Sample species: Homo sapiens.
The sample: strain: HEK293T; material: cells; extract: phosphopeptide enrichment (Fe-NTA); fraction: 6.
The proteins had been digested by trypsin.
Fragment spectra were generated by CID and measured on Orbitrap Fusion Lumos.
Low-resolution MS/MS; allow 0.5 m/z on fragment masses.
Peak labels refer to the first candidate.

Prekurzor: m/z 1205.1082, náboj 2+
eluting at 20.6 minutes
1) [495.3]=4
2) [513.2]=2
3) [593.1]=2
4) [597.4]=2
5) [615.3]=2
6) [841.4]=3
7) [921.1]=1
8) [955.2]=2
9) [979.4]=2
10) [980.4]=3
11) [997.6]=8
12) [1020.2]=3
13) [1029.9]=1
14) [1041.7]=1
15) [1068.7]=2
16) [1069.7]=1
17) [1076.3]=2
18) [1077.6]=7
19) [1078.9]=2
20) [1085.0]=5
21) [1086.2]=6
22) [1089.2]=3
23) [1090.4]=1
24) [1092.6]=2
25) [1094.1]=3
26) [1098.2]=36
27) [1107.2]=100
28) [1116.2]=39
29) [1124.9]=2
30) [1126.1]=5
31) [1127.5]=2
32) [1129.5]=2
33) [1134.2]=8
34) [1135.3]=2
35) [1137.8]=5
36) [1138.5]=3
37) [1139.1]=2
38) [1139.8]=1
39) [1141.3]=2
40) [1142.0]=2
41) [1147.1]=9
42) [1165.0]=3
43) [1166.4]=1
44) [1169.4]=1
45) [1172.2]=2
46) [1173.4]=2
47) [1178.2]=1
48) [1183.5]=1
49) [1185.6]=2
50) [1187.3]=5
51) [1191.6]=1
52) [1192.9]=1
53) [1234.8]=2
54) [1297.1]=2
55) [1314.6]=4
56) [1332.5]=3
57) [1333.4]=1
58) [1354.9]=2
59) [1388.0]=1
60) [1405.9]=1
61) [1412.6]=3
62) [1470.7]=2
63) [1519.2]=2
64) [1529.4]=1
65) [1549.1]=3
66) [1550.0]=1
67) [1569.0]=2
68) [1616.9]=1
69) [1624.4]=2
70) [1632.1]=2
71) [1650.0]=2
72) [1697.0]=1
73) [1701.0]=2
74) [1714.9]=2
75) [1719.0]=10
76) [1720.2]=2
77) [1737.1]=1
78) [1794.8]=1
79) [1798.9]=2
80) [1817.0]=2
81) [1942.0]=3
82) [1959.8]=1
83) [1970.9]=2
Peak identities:
  593.1 y5
  1412.6 y10
  841.4 b7
  997.6 b8 +R
  1549.1 b11 +PPK[TMT6plex]
  495.3 y5-98
  1314.6 y10-98
  1470.7 y11-98
  980.4 b8-17
  1077.6 b9-17
  1632.1 b12-18
  1719.0 b13-98
  1550.0 b11+i
  1720.2 b13-98+i
Leading candidate: [TMT6plex]-AGLGSPERPPK[TMT6plex]TS[Phospho]PGS[Phospho]PR
Confidence in the match: 95%
Modifications: a TMT 6/10/11-plex tag on the N-terminus, a TMT 6/10/11-plex tag on K11, phosphorylation on S13 and phosphorylation on S16; Mass error: -0.1 ppm; Cleavages seen: 4 of 17; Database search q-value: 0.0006; Protein match: Coiled-coil domain-containing protein 86 (CCDC86, Q9H6F5); Protein positions: 54-71; Species: Homo sapiens; Observed mass: 2408.202 Da; Stretches of unproven order: A1-E7, P9-K11, T12-S13, P14-R18